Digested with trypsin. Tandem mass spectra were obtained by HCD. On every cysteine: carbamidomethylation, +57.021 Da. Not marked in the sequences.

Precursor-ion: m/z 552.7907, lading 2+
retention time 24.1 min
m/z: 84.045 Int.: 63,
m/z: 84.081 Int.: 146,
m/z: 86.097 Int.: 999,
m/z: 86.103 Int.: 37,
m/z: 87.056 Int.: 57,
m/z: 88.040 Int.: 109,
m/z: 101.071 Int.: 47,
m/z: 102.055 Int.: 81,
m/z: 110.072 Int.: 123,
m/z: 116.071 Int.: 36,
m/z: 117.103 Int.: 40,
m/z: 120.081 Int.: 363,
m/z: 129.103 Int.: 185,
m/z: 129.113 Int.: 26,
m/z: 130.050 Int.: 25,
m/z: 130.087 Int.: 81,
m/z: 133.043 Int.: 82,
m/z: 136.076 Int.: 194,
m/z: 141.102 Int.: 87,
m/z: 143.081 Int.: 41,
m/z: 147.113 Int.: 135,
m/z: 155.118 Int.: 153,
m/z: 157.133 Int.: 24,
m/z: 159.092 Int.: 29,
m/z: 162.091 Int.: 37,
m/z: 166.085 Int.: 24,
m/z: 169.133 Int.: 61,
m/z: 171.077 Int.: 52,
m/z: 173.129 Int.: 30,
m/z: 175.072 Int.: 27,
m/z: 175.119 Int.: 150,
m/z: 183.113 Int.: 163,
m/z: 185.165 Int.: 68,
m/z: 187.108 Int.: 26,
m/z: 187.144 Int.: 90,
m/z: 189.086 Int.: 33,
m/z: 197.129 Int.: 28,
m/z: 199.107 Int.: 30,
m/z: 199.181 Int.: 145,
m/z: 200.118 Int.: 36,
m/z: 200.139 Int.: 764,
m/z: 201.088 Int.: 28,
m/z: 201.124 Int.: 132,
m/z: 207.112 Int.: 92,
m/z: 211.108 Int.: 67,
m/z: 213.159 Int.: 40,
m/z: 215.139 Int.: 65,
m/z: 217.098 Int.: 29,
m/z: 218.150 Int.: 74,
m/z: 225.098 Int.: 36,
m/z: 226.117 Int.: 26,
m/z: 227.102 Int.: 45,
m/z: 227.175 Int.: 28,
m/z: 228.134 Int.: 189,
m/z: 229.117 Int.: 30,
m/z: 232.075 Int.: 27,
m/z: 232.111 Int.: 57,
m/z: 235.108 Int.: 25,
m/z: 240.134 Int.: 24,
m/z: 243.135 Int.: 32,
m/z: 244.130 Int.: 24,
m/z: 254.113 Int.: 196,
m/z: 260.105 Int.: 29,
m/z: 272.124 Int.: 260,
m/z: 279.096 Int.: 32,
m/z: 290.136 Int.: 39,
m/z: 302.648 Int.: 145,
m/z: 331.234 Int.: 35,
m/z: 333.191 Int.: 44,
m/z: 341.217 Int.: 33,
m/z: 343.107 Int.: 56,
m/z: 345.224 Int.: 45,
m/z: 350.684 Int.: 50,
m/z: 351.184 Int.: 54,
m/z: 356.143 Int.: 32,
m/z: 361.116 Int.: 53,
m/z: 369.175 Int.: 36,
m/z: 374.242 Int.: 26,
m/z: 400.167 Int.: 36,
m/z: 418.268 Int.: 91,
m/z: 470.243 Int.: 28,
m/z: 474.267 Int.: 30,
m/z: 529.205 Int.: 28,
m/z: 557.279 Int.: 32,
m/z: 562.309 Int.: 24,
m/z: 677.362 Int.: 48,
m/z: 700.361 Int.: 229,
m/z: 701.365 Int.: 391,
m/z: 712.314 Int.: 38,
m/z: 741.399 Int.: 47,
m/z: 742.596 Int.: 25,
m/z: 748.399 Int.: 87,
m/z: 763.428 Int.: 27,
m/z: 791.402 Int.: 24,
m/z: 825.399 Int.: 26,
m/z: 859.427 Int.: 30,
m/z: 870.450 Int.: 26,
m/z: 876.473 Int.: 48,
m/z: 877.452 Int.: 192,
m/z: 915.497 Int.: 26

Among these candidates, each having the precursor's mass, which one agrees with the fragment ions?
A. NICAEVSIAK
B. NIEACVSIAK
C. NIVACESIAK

B, i.e. NIEACVSIAK.

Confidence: 0.99
What each peak is: 84.045 [imm(E-H2O)], 84.081 [imm(K-NH3)], 86.097 [imm(L/I)], 87.056 [a1+], 102.055 [imm(E)], 129.103 [y1-H2O+], 130.087 [y1-NH3+], 133.043 [imm(C(cam))], 147.113 [y1+], 200.139 [a2+], 201.124 [y2-NH3+], 211.108 [b2-NH3+], 218.150 [y2+], 228.134 [b2+], 331.234 [y3+], 343.107 [internal EAC-H2O], 361.116 [internal EAC], 418.268 [y4+], 677.362 [y6+], 748.399 [y7+], 859.427 [y8-H2O+], 877.452 [y8+]